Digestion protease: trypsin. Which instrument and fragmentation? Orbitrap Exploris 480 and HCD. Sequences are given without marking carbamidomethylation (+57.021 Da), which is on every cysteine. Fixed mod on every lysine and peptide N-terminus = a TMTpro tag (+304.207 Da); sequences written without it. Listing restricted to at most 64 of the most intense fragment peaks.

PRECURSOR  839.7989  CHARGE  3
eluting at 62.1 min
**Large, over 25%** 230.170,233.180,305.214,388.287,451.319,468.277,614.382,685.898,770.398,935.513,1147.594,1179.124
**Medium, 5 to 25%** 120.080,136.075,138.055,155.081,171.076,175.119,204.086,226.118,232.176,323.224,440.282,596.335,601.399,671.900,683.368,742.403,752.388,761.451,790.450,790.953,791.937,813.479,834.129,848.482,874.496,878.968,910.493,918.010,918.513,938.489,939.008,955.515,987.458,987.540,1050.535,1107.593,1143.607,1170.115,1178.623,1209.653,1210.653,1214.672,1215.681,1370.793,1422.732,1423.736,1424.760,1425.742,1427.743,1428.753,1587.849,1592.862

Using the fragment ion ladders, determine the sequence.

For the precursor at m/z 839.7989 in charge state 3+, the neutral mass is 2516.375 Da.

The y series is read from the C-terminus and starts from water plus a proton (19.018):
y1 451.319: +432.301 = K(+304.21)
y2 614.382: +163.063 = Y
y3 761.451: +147.069 = F
y4 848.482: +87.031 = S
y5 935.513: +87.031 = S
y6 1050.535: +115.022 = D
y7 1147.594: +97.059 = P
Spacing between the final y ion and MH+: 1369.79 = a gap, left open

b ions: N-terminus first, starting mass one proton (1.007):
b1 468.277: +467.270 = Y with the terminal +304.21
b2 596.335: +128.058 = Q
b3 683.368: +87.033 = S
b4 770.398: +87.030 = S
b6 938.489: +168.091 = a gap, perhaps A + P
b7 1370.793: +432.304 = K(+304.21)

These singly charged ions give only part of the sequence: YQSS(168.091 Da)KPDSSFYK.

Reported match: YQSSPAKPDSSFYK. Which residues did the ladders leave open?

PA accounts for the 168.091 gap (calc. 168.090).
Its calculated mass is 2516.373 Da, and the precursor gives 2516.375.

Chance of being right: 99%
Matched peaks:
1147.594: y7
685.898: b7 2+
770.398: b4
935.513: y5
305.214: intact tag
451.319: y1
468.277: b1
614.382: y2
938.489: b6
596.335: b2
683.368: b3
791.937: b9 2+
874.496: y10 2+
761.451: y3
440.282: a1
742.403: a4
1370.793: b7
120.080: imm. F
752.388: b4-H2O
601.399: int PAK
848.482: y4
813.479: int PAKPD
1050.535: y6
790.953: y8 2+ M+1
136.075: imm. Y
918.513: y11 2+ M+1
834.129: p-NH3 3+
790.450: y8 2+
910.493: a6
918.010: y11 2+
878.968: b11 2+